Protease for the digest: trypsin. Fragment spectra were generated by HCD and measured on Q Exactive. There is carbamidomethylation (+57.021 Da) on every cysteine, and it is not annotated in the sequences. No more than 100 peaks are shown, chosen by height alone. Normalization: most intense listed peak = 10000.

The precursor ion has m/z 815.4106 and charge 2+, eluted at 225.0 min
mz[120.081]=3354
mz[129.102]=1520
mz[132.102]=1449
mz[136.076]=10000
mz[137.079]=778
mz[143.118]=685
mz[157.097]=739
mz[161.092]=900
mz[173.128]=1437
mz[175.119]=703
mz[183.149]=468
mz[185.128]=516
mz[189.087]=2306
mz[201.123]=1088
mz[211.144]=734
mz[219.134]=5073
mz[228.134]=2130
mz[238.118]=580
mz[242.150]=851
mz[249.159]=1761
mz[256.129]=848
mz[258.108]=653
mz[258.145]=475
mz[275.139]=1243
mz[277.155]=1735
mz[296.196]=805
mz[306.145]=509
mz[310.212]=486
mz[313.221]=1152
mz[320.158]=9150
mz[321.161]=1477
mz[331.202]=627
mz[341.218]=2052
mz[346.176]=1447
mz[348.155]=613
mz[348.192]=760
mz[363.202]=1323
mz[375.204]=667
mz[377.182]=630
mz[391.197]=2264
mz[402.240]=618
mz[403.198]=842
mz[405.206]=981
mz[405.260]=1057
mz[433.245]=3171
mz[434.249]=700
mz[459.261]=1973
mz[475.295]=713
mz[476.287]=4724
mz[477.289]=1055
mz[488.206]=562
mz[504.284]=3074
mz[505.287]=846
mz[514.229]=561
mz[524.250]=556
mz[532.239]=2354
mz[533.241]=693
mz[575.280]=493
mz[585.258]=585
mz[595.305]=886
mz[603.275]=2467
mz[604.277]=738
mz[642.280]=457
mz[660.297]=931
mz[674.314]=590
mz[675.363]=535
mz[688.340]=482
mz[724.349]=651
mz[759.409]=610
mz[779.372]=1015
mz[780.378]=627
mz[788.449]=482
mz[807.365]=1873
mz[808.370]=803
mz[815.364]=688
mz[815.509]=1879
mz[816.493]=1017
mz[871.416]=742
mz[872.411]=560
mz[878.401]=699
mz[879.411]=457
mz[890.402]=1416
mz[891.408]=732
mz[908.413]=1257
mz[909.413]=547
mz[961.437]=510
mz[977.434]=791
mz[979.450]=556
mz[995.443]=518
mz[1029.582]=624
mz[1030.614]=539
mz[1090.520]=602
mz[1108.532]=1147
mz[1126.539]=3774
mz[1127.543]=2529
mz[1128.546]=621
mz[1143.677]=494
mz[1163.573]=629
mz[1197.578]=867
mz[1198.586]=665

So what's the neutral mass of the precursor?
1628.807 Da, from (m/z − 1.00728) × 2.

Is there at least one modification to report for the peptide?
No, nothing to report.

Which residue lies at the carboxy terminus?
That is leucine or isoleucine (L/I).

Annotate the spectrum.
F immonium (120.081), a2 (129.102), y1 (132.102), Y immonium (136.076), Y immonium M+1 (137.079), b2 (157.097), int. TS-28 (161.092), int. LA (185.128), int. TS (189.087), y2-18 (201.123), y2 (219.134), int. APS-18 (238.118), int. YL-28 (249.159), int. APS (256.129), int. EAG (258.108), int. YL (277.155), int. SAF (306.145), b3 (320.158), b3 M+1 (321.161), int. AFE (348.155), int. YLA (348.192), int. AGFT (377.182), int. PSAF (403.198), b4 (433.245), b4 M+1 (434.249), a5 (476.287), a5 M+1 (477.289), b5 (504.284), b5 M+1 (505.287), int. PSAFE (532.239), int. PSAFE M+1 (533.241), y6 (595.305), int. PSAFEA (603.275), int. PSAFEA M+1 (604.277), y7 (724.349), b8 (759.409), y8 (871.416), y11-18 (1108.532), y11 (1126.539), y11 M+1 (1127.543), y11 M+2 (1128.546), b12 (1163.573), y12 (1197.578), y12 M+1 (1198.586)

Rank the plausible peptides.
GVYLAPSAFEAGFTSL
Probability correct: 99%

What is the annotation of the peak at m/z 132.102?
m/z 132.102, ion y1, the last residue (L), charge 1+.

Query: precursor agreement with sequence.
The calculated m/z equals 815.4116; accordingly, the error equals -1.2 ppm.

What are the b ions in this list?
b2, b3, b4, b5, b8 and b12.

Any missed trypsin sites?
No missed sites.